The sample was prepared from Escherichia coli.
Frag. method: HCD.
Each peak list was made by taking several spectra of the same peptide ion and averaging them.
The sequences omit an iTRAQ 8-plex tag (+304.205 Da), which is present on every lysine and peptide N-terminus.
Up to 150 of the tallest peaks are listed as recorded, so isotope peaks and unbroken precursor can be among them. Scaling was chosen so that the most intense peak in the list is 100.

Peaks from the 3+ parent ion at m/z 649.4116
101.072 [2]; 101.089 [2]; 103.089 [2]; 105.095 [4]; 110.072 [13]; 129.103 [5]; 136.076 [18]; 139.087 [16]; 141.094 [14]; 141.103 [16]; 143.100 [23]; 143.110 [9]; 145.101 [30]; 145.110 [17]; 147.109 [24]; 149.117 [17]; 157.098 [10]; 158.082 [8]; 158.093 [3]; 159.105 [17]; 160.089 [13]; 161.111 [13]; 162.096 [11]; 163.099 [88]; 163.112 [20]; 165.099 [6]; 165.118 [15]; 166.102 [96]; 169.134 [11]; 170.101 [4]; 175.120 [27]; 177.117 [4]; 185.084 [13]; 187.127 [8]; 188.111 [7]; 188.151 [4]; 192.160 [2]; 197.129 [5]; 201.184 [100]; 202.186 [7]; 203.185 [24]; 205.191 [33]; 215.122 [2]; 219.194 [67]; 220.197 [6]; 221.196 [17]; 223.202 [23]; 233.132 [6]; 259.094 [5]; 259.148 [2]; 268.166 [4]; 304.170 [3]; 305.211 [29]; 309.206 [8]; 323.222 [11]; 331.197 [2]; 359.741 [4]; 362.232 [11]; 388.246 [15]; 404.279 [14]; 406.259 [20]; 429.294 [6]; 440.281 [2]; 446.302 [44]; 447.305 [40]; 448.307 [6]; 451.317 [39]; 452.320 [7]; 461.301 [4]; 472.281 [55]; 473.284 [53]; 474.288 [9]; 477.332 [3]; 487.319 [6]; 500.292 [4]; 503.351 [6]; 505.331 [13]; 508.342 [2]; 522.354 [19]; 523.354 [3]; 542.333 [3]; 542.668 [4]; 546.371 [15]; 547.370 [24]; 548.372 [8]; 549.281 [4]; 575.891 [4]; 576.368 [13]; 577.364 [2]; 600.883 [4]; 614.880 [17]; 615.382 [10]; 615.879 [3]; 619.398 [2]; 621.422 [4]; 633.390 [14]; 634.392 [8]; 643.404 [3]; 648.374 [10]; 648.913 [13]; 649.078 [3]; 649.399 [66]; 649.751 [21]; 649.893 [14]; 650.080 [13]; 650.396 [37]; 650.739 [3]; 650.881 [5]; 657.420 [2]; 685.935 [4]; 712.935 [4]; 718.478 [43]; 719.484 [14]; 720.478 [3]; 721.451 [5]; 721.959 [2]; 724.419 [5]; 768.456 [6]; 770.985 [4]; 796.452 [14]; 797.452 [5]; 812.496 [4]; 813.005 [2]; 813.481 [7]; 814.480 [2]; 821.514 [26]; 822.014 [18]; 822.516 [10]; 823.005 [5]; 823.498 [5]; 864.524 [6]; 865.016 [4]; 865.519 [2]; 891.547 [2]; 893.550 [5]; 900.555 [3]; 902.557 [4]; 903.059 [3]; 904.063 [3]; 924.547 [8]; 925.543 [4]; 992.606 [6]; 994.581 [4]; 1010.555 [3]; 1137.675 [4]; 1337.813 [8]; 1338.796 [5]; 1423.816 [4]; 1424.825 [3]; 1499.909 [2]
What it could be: {"TVAGYKPVAK": 0.99}
Modifications: only the fixed ones; Formula: C69[13C]21H152N21[15N]3O22; Monoisotopic mass: 1945.2129 Da; From protein: ATP-dependent dethiobiotin synthetase BioD 2 (bioD2, P0A6E9); Position in protein: 33-42; Order taken from the database: none
Annotated peaks: y1+ +K = 451.317, y2+ +A = 522.354, y3+ +V = 621.422, y4+ +P = 718.478, y4++ = 359.741, y5++ +K = 575.891, y6++ +Y = 657.420, y7++ +G = 685.935, y8++ +A = 721.451, y9++ +V = 770.985, b1+ +T = 406.259, b2+ +V = 505.331, b3+ +A = 576.368, b4+ +G = 633.390, b5+ +Y = 796.452, b6++ +K = 614.880, b8++ +PV = 712.935, b2-H2O+ = 487.319, a2+ = 477.332, a5+ = 768.456, parent-H2O+++ = 643.404, imm. Y = 136.076, cleaved tag = 305.211, y1+ isotope = 452.320, y2+ isotope = 523.354, b3+ isotope = 577.364, b6++ isotope = 615.382, b6++ 2nd isotope = 615.879, b4+ isotope = 634.392, y4+ isotope = 719.484, y4+ 2nd isotope = 720.478, y8++ isotope = 721.959, b5+ isotope = 797.452